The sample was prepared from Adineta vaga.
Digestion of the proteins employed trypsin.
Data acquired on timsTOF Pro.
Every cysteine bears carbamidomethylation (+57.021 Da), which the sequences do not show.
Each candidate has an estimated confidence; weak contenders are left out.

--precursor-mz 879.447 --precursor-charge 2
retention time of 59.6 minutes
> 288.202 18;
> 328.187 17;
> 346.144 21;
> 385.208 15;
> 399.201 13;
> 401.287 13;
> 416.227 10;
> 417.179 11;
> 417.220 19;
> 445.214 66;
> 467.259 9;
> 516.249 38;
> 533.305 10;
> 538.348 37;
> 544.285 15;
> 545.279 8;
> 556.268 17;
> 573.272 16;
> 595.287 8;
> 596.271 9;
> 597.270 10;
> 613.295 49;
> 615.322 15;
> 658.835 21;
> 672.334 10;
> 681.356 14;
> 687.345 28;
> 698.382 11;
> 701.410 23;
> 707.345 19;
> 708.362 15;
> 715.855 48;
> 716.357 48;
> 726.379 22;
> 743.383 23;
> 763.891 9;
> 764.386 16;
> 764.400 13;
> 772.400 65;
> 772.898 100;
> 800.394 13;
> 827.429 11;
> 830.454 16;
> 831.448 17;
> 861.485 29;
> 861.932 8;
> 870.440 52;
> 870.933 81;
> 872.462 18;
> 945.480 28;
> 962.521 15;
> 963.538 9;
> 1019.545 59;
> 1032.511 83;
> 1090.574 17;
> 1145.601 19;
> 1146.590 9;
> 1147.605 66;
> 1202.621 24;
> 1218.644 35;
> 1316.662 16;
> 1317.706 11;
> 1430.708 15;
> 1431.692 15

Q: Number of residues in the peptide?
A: Number of residues: 16.

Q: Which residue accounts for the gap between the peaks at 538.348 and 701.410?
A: They sit 163.062 apart, and that matches tyrosine (Y) (residue mass 163.063).

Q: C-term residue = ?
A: Arginine [R].

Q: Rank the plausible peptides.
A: DVLGGNGISDEYHIIR
Match probability: 99%
Other contenders: nothing close

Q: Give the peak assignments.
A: 288.20 = y2 | 328.19 = b3 | 385.21 = b4 | 401.29 = y3 | 538.35 = y4 | 556.27 = b6 | 595.29 = b7-18 | 596.27 = b7-17 | 613.30 = b7 | 658.84 = y11^2 | 687.35 = y12^2 | 698.38 = a8 | 701.41 = y5 | 707.35 = y13-17^2 | 708.36 = b8-18 | 715.86 = y13^2 | 716.36 = y13^2 13C | 726.38 = b8 | 763.89 = y14-17^2 | 764.39 = y14-17^2 13C | 772.40 = y14^2 | 772.90 = y14^2 13C | 830.45 = y6 | 870.44 = p-18^2 | 870.93 = p-17^2 | 945.48 = y7 | 1032.51 = y8 | 1145.60 = y9 | 1202.62 = y10 | 1316.66 = y11 | 1430.71 = y13

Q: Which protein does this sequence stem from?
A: glutaryl-CoA dehydrogenase (ETF) (EDS130_LOCUS18235, A0A814YC56, Adineta ricciae), residues 373 to 388; it is shared, with other genes numbering 1.

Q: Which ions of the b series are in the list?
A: b3, b4, b6, b7 and b8.